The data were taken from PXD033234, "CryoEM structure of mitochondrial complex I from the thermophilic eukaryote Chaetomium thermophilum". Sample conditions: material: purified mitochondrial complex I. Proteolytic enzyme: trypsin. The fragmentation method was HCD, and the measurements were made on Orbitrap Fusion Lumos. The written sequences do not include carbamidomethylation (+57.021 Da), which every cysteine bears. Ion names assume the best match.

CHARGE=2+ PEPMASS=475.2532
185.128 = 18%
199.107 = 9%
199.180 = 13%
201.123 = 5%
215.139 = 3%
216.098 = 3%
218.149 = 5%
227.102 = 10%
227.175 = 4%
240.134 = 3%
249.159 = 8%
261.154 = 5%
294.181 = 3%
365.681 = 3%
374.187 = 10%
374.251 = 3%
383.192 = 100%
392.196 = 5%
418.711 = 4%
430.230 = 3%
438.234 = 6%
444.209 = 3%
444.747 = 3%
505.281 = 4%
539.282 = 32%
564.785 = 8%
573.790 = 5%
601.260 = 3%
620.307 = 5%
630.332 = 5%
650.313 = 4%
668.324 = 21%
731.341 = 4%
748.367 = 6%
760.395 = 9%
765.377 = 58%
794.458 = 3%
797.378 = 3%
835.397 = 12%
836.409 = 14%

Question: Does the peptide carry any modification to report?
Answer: The answer is no.

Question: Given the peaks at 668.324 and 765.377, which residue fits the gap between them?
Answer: The residue matching the gap of 97.053 is proline (P), residue mass 97.053.

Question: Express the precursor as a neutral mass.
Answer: The value is 948.492 Da, the product of (m/z − 1.00728) and 2.

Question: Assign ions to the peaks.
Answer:
ion	m/z
y2 +FK	294.181
y4 +GS	438.234
y5 +T	539.282
y6 +E	668.324
y7 +P	765.377
y7++	383.192
y8 +A	836.409
y8++	418.711
b2 +IA	185.128
y6-H2O	650.313
y7-H2O++	374.187
PE-CO internal	199.107
PE internal	227.102

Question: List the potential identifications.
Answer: {"IAPETGSFK": "firm"}